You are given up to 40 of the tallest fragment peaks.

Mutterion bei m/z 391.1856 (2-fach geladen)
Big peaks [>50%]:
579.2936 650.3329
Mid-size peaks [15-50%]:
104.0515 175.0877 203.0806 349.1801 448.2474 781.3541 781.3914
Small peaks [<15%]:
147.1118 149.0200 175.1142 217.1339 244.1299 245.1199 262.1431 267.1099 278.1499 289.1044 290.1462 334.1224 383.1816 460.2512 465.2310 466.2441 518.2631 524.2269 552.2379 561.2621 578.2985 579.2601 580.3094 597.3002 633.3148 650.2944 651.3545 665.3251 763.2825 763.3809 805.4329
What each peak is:
175.1142,y1 +R
349.1801,y3 +SS
448.2474,y4 +V
579.2936,y5 +M
290.1462,y5 2+
203.0806,b2 +MA
334.1224,b3 +M
245.1199,y2-NH3
175.0877,a2
104.0515,imm. M
Interpretation: MAMVSSR, 98%
PTMs: none
Molecular formula: C30H56N10O10S2
Calculated monoisotopic mass: 780.3622 Da
Intensity explained: 44%
Precursor neutral mass: 780.357 Da

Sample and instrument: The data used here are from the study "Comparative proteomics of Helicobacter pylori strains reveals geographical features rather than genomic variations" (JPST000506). Recorded for this sample: organism: Helicobacter pylori. Protease for the digest: trypsin.